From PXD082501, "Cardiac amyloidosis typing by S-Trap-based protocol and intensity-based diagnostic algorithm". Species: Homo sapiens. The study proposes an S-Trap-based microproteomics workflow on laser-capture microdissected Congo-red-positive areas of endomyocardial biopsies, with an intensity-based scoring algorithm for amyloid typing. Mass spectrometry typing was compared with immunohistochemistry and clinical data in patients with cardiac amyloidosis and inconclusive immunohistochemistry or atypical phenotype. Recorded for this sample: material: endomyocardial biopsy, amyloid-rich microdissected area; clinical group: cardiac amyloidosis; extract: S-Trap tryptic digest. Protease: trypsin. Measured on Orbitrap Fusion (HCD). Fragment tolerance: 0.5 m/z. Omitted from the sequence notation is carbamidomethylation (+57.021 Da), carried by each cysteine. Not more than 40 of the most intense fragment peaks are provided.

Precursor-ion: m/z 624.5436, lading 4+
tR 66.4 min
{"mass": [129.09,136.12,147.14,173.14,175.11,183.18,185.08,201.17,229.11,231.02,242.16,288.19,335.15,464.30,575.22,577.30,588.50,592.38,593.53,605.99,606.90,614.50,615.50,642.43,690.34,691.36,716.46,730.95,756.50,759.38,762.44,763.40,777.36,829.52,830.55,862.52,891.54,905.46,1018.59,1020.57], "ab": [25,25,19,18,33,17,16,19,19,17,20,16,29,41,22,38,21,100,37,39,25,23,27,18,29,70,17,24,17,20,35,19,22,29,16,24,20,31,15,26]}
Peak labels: 175.11 = y1, 335.15 = y2, 464.30 = y3, 575.22 = y4-NH3, 577.30 = b5, 592.38 = y4, 593.53 = y4 13C, 615.50 = b11-H2O^2+, 690.34 = b6, 691.36 = y5, 759.38 = b7-H2O, 762.44 = y6, 763.40 = y6 13C, 777.36 = b7, 891.54 = y7, 905.46 = b8, 1018.59 = b9, 1020.57 = y8
Best match: KM(ox)DADLSQLQTEVEEAVQECR
Certainty: 99%
Modified residues: oxidation on M2; Elemental formula: C100H167N29O41S2; Monoisotopic mass: 2494.1316 Da; Matched intensity: 57%; Bonds covered: 13 of 20; Order not fixed by the main ion series: K1-D5, Q10-V13